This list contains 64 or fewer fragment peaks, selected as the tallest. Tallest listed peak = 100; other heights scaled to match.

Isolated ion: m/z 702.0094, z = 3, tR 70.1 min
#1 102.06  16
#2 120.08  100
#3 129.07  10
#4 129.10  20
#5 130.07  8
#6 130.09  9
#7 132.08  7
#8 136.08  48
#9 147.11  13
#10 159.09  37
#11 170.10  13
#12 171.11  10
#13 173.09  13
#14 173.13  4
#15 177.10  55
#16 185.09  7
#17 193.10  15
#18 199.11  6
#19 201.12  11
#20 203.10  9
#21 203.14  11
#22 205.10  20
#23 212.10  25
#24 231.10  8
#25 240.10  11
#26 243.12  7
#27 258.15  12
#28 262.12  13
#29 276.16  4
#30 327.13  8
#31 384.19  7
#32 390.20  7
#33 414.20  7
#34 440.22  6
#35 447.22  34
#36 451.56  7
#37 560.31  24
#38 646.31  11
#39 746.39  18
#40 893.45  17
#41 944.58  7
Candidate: GFGYLSPTGTTEFWLGNEK
Confidence: 0.99
Modifications: none
Elemental formula: C98H138N22O30
Theoretical neutral mass: 2102.9949 Da
Error: +5.4 ppm
Intensity explained: 75%
Backbone bonds with an ion: 9 of 18
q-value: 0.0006
Organism: Equus caballus
Measured neutral mass: 2103.006 Da
Cleavage: one end was not made by the enzyme
Residues whose order the peaks leave open: G1-F2, Y4-E12
Peak annotations: 102.06 (imm. E), 120.08 (imm. F), 129.10 (y1-H2O), 130.09 (y1-NH3), 136.08 (imm. Y), 147.11 (y1), 159.09 (imm. W), 171.11 (LG internal), 173.13 (LS-CO internal), 177.10 (a2), 185.09 (SP internal), 199.11 (PT internal), 201.12 (LS internal), 203.10 (TT internal), 205.10 (b2), 231.10 (TE internal), 258.15 (y2-H2O), 262.12 (b3), 276.16 (y2), 390.20 (y3), 414.20 (LGNE internal), 447.22 (y4), 560.31 (y5), 746.39 (y6), 893.45 (y7)

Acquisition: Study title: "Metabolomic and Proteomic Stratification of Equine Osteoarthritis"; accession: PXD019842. Species sampled: Equus caballus. Recorded for this sample: material: synovial fluid; extract: ProteoMiner depleted. For digestion, trypsin was used. Measured on Q Exactive.